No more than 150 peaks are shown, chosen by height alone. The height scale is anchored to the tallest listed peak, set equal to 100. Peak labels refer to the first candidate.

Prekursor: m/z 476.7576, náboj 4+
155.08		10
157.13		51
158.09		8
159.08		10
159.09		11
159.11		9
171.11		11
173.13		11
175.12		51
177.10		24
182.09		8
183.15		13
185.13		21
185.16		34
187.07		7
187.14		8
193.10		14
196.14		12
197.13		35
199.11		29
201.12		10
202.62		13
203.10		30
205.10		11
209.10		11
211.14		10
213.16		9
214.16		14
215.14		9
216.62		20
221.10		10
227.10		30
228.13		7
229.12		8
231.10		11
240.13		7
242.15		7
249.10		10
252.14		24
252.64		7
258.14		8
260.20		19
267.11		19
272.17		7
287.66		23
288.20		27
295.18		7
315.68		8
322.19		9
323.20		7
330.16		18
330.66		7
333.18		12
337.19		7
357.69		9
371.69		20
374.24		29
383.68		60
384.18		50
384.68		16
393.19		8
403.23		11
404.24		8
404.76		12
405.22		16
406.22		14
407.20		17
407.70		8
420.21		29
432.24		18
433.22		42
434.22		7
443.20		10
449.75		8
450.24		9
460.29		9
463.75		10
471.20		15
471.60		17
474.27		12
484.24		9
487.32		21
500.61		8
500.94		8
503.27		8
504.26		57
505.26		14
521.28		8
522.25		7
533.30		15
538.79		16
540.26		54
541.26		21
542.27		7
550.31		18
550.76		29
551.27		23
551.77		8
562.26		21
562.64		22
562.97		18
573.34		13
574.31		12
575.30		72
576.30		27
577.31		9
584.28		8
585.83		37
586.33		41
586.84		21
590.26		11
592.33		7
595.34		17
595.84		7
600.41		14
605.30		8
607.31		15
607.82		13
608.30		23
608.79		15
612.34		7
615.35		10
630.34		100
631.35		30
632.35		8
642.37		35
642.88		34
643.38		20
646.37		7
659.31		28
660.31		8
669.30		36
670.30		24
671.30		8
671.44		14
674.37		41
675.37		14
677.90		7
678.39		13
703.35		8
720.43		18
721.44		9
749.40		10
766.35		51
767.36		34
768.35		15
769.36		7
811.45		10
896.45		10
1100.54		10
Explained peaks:
* 182.09 = b2-H2O
* 216.62 = b4-H2O^2
* 242.15 = AAV internal
* 252.14 = b5-H2O^2
* 252.64 = b5-H2O^2 isotope
* 258.14 = y2-H2O
* 287.66 = b6-H2O^2
* 295.18 = b3-H2O
* 315.68 = y6^2
* 322.19 = ALH internal
* 333.18 = y3
* 337.19 = b7-H2O^2
* 405.22 = y11^3
* 420.21 = y4
* 432.24 = b4-H2O
* 433.22 = b4-NH3
* 434.22 = b4-NH3 isotope
* 450.24 = b4
* 471.20 = GFEH internal
* 484.24 = PLSGE internal
* 503.27 = b5-H2O
* 504.26 = b5-NH3
* 505.26 = b5-NH3 isotope
* 521.28 = b5
* 522.25 = y9^2
* 533.30 = y5
* 574.31 = b6-H2O
* 575.30 = b6-NH3
* 576.30 = b6-NH3 isotope
* 592.33 = b6
* 607.31 = y11^2
* 607.82 = y11^2 isotope
* 612.34 = y6-H2O
* 630.34 = y6
* 631.35 = y6 isotope
* 632.35 = y6 2nd isotope
* 674.37 = b7-NH3
* 749.40 = y7-H2O
* 896.45 = y8
* 1100.54 = y10
Best match: QALHAAVLGFEHPLSGEK (prob. 99%)
PTMs: none; Molecular formula: C86H134N24O25; Share of listed intensity explained: 28%; Bond coverage: 11 of 17; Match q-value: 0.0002; From protein: Pseudouridine synthase (rluD, Q5LTK6); Position in protein: 304-321
Likely also present: ALPEFSMR, 2+, precursor 475.74. Ions: y1 175.12, b2 185.13, y3 393.19, y4 540.26, y5 669.30, y6 766.35

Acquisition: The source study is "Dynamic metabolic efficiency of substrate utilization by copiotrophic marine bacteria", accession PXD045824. Species listed for the study: Alteromonas macleodii and Ruegeria pomeroyi DSS-3. Proteins were cut into peptides with trypsin. The mass spectrometer used for acquisition was Orbitrap Fusion.